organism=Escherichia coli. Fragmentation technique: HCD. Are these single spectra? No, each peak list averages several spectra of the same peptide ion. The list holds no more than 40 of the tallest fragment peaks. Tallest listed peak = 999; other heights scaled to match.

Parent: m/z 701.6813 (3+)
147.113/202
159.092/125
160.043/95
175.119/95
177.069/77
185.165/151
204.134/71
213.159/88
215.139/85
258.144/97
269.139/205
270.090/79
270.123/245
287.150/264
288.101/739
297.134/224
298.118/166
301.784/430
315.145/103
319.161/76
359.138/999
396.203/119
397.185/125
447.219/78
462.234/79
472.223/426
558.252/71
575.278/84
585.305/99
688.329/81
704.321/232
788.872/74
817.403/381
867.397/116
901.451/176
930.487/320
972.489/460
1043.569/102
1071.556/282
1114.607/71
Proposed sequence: QWVIEDNFVAGRPEWEK
Posterior probability: 99%
Elemental formula: C97H139N25O28 | Matched intensity: 34% | Bonds covered: 8 of 16 | Protein's organism: Escherichia coli
Marked peaks: y1 = 147.11, y3 = 462.23, y5 = 688.33, y7 = 901.45, y8 = 972.49, y9 = 1071.56, y13++ = 788.87, b2 = 315.15, y2-H2O = 258.14, b2-H2O = 297.13, b2-NH3 = 298.12, b3-H2O = 396.20, b3-NH3 = 397.19, b7-H2O = 867.40, a2 = 287.15, immonium W = 159.09